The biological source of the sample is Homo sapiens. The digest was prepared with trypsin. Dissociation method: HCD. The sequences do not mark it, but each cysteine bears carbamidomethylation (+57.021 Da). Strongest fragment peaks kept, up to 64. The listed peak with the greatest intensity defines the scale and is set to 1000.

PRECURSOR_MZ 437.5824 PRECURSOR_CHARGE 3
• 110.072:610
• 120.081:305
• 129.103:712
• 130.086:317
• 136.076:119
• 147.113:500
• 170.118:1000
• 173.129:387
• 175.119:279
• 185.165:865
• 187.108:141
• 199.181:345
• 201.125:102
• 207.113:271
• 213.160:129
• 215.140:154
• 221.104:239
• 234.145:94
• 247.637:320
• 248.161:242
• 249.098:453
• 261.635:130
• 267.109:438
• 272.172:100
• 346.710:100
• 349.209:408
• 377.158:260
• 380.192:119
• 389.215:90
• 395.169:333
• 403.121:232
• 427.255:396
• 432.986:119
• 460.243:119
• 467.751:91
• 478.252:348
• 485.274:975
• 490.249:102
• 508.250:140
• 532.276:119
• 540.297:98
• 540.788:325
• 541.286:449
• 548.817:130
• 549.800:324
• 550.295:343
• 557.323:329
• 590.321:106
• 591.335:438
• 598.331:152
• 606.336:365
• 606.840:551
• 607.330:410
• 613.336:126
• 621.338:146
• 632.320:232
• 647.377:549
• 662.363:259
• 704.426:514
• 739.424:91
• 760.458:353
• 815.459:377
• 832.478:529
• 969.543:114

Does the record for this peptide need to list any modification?
Yes. To report: deamidation on Q8.

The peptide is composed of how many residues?
Residues: 11.

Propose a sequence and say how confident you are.
* VLEHQLLQ(+0.98)TTK (99%)

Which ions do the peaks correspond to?
| m/z | ion |
|---|---|
| 110.072 | imm(H) |
| 129.103 | y1-18 |
| 130.086 | y1-17 |
| 147.113 | y1 |
| 185.165 | a2 |
| 213.160 | b2 |
| 248.161 | y2 |
| 249.098 | int. EH-18 |
| 267.109 | int. EH |
| 349.209 | y3 |
| 377.158 | int. EHQ-18 |
| 380.192 | int. LEH |
| 395.169 | int. EHQ |
| 460.243 | y4-18 |
| 478.252 | y4 |
| 485.274 | y8^2+ |
| 508.250 | int. LEHQ |
| 540.788 | y9-18^2+ |
| 541.286 | y9-17^2+ |
| 549.800 | y9^2+ |
| 591.335 | y5 |
| 606.336 | y10^2+ |
| 607.330 | b5 |
| 704.426 | y6 |
| 815.459 | y7-17 |
| 832.478 | y7 |
| 969.543 | y8 |

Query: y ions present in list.
y1, y2, y3, y4, y5, y6, y7, y8, y9 and y10.

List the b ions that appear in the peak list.
b2 and b5.

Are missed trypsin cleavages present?
There are none.